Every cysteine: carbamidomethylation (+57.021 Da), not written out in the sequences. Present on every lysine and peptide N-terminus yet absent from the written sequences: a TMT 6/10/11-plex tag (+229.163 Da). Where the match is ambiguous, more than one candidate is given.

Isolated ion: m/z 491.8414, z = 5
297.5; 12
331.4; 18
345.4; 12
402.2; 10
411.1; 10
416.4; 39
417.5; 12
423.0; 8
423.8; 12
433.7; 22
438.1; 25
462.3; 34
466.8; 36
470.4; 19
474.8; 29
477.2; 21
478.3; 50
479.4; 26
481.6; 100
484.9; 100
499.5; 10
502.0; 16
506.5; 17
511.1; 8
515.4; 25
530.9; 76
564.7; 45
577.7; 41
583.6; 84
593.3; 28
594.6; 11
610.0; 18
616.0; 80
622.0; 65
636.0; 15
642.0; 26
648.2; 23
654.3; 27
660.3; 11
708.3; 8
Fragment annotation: [(345.4, "y3 +GIR"), (416.4, "y4 +A"), (515.4, "y5 +V"), (530.9, "y14^3"), (583.6, "y16^3 +GT"), (622.0, "y17^3 +D"), (331.4, "b1 +T"), (478.3, "b2 +F"), (593.3, "b3 +D"), (708.3, "b4 +D"), (417.5, "y4 M+1")]
Best match: TFDDGTDAHHFGHCLVAGIR
Probability: 0.99
Next best: none found
Chemical formula: C104[13C]4H160N31[15N]O32S
Calculated monoisotopic mass: 2454.1702 Da
Share of listed intensity explained: 34%
Cleavages seen: 8 of 19
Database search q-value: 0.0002
Order not shown by the fragments: G5-T6, D7-L15, G18-R20

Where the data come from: Biological source: Paratrimastix pyriformis. Sample details: material: cells; tmt channels: differential centrifugation subcellular fractions (LOPIT). The peptides result from digestion with trypsin. Mass spectrometer Orbitrap Fusion, fragmentation CID. Fragment m/z values are accurate only to about 0.5.